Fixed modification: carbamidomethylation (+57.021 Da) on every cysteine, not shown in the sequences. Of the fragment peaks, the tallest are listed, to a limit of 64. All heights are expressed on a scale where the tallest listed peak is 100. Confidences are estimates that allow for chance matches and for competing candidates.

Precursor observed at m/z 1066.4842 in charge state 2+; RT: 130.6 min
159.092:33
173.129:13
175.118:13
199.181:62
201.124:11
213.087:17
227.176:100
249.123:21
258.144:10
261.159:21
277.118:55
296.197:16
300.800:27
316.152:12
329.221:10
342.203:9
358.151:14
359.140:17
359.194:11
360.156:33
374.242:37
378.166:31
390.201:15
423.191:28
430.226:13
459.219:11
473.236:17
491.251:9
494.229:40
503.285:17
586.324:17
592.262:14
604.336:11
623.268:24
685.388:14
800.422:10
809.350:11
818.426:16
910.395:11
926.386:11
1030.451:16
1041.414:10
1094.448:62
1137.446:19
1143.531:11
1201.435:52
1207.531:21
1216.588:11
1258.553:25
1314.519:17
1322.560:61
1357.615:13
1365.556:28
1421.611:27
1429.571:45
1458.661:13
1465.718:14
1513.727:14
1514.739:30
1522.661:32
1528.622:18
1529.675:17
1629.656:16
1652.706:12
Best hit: LLFETVDICDTW(ox)EAM(ox)EK (uncertain)
Measured neutral mass: 2130.954 Da
Assignments: imm(W) = 159.092; internal-TV-CO = 173.129; a2 = 199.181; internal-TV = 201.124; b2 = 227.176; internal-FE-CO = 249.123; y2-H2O = 258.144; internal-LF = 261.159; internal-FE = 277.118; y3-CH4SO = 359.194; internal-FET-H2O = 360.156; b3 = 374.242; internal-FET = 378.166; internal-LFE = 390.201; y3 = 423.191; y4-CH4SO = 430.226; internal-LFET = 491.251; y4 = 494.229; b4 = 503.285; b5-H2O = 586.324; b5 = 604.336; y5 = 623.268; b6-H2O = 685.388; b7-H2O = 800.422; b7 = 818.426; y7 = 926.386; y8 = 1041.414; y9-CH4SO = 1137.446; y9 = 1201.435; y10 = 1314.519; y11-CH4SO = 1365.556; y11 = 1429.571; y12 = 1528.622; y13 = 1629.656

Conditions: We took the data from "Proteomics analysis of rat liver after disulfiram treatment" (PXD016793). The sample material stems from Rattus norvegicus. Enzymatic digestion was performed using trypsin. Acquisition details: instrument Q Exactive, fragmentation HCD.